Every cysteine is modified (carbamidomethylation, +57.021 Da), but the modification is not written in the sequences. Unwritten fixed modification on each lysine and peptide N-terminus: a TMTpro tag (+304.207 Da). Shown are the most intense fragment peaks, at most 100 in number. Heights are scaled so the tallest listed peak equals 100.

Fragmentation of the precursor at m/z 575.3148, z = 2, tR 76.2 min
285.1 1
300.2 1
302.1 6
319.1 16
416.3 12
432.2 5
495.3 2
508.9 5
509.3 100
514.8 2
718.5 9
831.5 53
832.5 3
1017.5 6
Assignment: GDQILWN
Estimated probability: 98%
Modified residues: only the fixed ones; Chemical formula: C46[13C]7H81N11[15N]2O15; Calculated monoisotopic mass: 1148.6151 Da; Error: -0.0 ppm; Cleavages seen: 3 of 6; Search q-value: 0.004; Species: Streptomyces formicae; Observed mass: 1148.615 Da; Peptide ends: one end was not made by the enzyme; Order not shown by the fragments: G1-I4
Fragment assignments:
302.1 y2-NH3
319.1 y2
432.2 y3
718.5 b4
831.5 b5
832.5 b5 isotope
1017.5 b6

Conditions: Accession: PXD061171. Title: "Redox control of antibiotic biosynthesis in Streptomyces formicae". Sampled organism(s): Streptomyces formicae. Recorded for this sample: material: whole-cell biomass; medium: SFM agar; time: 5 days growth. Proteolysis was carried out with trypsin. MS/MS on Orbitrap Eclipse, fragmentation by CID. Fragments were measured at unit resolution, so match them within 0.5 m/z.